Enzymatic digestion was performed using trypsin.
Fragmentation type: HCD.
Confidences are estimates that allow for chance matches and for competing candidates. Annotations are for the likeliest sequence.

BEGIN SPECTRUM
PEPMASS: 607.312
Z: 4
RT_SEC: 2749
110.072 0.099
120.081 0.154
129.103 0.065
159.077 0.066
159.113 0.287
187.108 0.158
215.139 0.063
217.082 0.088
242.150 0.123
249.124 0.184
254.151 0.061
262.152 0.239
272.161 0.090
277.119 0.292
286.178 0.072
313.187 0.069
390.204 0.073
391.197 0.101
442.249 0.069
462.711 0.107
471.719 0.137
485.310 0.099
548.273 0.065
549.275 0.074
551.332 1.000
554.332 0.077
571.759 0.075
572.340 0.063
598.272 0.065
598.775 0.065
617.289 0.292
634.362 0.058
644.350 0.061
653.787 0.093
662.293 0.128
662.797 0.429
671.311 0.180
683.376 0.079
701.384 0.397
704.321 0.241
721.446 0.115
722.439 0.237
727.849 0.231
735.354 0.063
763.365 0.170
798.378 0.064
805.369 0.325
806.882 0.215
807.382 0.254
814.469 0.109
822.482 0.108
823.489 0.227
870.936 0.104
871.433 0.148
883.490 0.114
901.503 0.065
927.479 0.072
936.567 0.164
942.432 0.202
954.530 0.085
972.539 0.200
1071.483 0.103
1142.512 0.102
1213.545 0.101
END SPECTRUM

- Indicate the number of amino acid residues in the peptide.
  Residues: 23.

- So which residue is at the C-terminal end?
  Arginine, symbol R.

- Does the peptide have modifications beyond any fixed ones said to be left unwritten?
  Modifications to report: none.

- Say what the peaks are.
  662.797  y12-NH3++
701.384  b7+
805.369  y7+
617.289  y5+
159.113  int. SV-CO
807.382  y15++ 13C
704.321  y6+
262.152  y2+
727.849  y13++
806.882  y15++
942.432  y8+
972.539  b10+
671.311  y12++
763.365  y14++
187.108  int. SV
471.719  y8++
242.150  int. LQ
883.490  b9-H2O+
814.469  b8+
462.711  y8-H2O++
1071.483  y9+
1142.512  y10+
1213.545  y11+
391.197  y3+
110.072  imm. H
485.310  b5+
272.161  int. LSA
217.082  int. SE
954.530  b10-H2O+
683.376  b7-H2O+
554.332  b6-H2O+
571.759  y10++
286.178  int. SVV
313.187  int. ALQ
442.249  b9-H2O++
159.077  int. AS
598.775  y11-H2O++ 13C
901.503  b9+
598.272  y11-H2O++
798.378  y15-NH3++
572.340  b6+
254.151  int. LSA-H2O

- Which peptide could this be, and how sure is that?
  KSVVASELSALQAAEHTSPEESR 0.99

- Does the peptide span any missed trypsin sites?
  1, C-terminal to K1.